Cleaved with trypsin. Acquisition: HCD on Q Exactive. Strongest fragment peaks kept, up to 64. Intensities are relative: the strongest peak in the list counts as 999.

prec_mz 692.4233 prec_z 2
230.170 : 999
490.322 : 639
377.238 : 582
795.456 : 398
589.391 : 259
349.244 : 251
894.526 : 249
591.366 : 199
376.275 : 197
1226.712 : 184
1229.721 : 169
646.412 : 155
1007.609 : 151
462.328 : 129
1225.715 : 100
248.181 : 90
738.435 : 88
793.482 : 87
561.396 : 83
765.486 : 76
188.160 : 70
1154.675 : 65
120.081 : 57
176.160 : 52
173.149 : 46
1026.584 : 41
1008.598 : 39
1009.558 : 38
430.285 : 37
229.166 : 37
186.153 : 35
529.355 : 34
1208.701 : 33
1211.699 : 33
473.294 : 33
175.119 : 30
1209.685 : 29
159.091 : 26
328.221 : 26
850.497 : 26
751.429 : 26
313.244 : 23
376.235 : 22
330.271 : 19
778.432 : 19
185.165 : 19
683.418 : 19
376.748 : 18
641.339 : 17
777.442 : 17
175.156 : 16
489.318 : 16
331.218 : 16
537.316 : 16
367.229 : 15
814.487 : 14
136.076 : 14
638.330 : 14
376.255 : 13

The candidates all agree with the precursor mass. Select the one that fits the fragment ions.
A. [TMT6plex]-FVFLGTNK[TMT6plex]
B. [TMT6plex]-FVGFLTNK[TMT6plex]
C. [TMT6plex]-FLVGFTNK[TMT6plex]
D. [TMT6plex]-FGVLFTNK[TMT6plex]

Choice C ([TMT6plex]-FLVGFTNK[TMT6plex]). Tally of matched b and y ions: 7 for A, 7 for B, 11 for C and 9 for D.

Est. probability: 0.99
Fragment annotation:
| m/z | ion |
|---|---|
| 376.28 | y1 |
| 591.37 | y3 |
| 738.44 | y4 |
| 795.46 | y5 |
| 1007.61 | y7 |
| 377.24 | b1 |
| 490.32 | b2 |
| 589.39 | b3 |
| 646.41 | b4 |
| 793.48 | b5 |
| 894.53 | b6 |
| 473.29 | y2-NH3 |
| 777.44 | y5-H2O |
| 778.43 | y5-NH3 |
| 349.24 | a1 |
| 462.33 | a2 |
| 561.40 | a3 |
| 765.49 | a5 |
| 683.42 | precursor-H2O(2+) |
| 120.08 | imm(F) |
| 230.17 | cleaved tag |